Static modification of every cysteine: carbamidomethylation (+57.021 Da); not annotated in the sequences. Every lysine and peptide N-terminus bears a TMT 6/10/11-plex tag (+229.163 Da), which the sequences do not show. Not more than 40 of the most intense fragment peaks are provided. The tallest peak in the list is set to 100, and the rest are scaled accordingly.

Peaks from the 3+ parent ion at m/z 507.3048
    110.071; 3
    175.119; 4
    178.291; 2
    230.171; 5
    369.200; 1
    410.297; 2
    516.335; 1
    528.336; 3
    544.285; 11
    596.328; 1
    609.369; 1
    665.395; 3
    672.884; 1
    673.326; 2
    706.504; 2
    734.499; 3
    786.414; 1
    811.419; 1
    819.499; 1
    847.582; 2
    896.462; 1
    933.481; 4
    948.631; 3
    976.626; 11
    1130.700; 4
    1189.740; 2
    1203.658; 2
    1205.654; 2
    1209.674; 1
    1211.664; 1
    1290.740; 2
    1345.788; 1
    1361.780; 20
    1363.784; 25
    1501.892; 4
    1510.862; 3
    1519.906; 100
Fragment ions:
ion	m/z
y1 +R	175.119
y5	544.285
y6 +Q(deam)	673.326
y7 +L	786.414
y8 +F	933.481
b2 +KF	734.499
b3 +L	847.582
b4 +Q(deam)	976.626
b6 +PG	1130.700
b7^2+ +S	609.369
b8 +Q	1345.788
b5-H2O^2+	528.336
a2	706.504
a4	948.631
precursor	1519.906
tag ion	230.171
Candidate sequences:
* KFLQ(deam)PGSQR (prob. 99%)
Mods: deamidation on Q4 | Formula: C63[13C]8H116N16[15N]2O18 | Mass error: +0.1 ppm | Matched intensity: 66% | Backbone bonds with an ion: 7 of 8 | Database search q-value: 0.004 | Neutral mass: 1518.893 Da | Order taken from the database: P5-G6

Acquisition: The sample material stems from Mus musculus. Liver lysed in SDS buffer with light IAA; reversible oxidations reduced with DTT and alkylated with heavy IAA; TCA precipitation, Lys-C/trypsin digestion, TMT labelling, high-pH reverse-phase fractionation, nano-LC-MS/MS on Orbitrap Fusion Lumos; MaxQuant. The sample: strain: C57BL/6J background; material: liver; tmt channels: wild type and ob/ob mouse livers. The peptides result from digestion with trypsin. Note that the instrument was Orbitrap Fusion Lumos. Charge deconvolution was applied to those fragments whose charge was readable.